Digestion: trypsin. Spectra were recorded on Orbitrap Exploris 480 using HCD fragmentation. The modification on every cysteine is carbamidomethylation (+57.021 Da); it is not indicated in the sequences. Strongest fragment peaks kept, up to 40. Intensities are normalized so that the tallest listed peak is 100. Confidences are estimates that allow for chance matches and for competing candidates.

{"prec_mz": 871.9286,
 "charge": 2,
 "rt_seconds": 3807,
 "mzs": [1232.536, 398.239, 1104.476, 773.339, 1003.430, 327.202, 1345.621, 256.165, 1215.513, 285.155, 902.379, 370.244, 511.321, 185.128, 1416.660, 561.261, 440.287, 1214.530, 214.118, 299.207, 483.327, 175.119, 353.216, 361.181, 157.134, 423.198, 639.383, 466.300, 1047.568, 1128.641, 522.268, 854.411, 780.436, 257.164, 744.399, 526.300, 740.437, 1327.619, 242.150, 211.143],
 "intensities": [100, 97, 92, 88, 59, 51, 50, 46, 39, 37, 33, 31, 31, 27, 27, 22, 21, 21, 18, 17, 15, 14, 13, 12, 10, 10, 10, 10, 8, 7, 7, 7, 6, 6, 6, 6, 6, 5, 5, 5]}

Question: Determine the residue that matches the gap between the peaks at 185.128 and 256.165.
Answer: The spacing comes out at 71.037. That corresponds to alanine (A), residue mass 71.037.

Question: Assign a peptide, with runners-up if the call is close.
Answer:
1. LAAAAIQTTEPDAEGER | 99%

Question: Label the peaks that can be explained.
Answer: 1232.54: y11 | 398.24: b5 | 1104.48: y10 | 773.34: y7 | 1003.43: y9 | 327.20: b4 | 1345.62: y12 | 256.17: b3 | 1215.51: y11-NH3 | 285.16: internal AAAA | 902.38: y8 | 370.24: a5 | 511.32: b6 | 185.13: b2 | 1416.66: y13 | 561.26: y5 | 1214.53: y11-H2O | 214.12: internal AAA | 299.21: a4 | 483.33: a6 | 175.12: y1 | 361.18: y3 | 157.13: a2 | 639.38: b7 | 1327.62: y12-H2O | 242.15: internal IQ

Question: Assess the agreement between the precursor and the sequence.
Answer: Calculated m/z: 871.9314; error: -3.2 ppm.

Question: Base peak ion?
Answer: mz=1232.536; ion=y11; description=the last 11 residues (QTTEPDAEGER), charge 1+

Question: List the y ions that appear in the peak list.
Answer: y1, y3, y5, y7, y8, y9, y10, y11, y12 and y13.